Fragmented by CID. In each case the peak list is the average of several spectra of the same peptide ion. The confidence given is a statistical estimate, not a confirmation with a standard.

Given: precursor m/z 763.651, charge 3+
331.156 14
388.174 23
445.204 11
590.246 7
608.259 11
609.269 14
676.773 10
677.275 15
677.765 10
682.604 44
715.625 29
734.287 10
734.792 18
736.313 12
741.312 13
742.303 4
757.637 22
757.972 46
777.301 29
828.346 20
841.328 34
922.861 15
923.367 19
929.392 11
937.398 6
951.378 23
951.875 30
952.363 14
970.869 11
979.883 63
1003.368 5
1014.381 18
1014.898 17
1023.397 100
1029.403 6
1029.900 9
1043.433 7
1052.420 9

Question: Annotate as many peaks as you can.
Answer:
ion	m/z
y7+	741.312
y8+ +S	828.346
y9+ +T	929.392
y10+ +N	1043.433
y13++ +N[Deamidated]GH	676.773
y15++ +SN	777.301
y16++ +Q	841.328
y17++ +Y	922.861
y18++ +G	951.378
y19++ +G	979.883
y20++ +S	1023.397
y20+++	682.604
y21+++ +V	715.625
b4+	331.156
b5+ +G	388.174
b6+ +G	445.204
b7+ +Y	608.259
b8+ +Q	736.313
b10+ +SN	937.398
b11+ +N[Deamidated]	1052.420
b21++	1029.403
y19-H2O++	970.869
y20-H2O++	1014.381
y20-NH3++	1014.898
b7-H2O+	590.246
p-H2O+++	757.637
p-NH3+++	757.972
y13++ M+1	677.275
y7+ M+1	742.303
y17++ M+1	923.367
y18++ M+1	951.875
y18++ M+2	952.363
b21++ M+1	1029.900

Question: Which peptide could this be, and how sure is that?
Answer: SGVSGGYQSNN[Deamidated]GHNTSSGSYDGR
Chance of being right: 0.95
Close rivals: n/a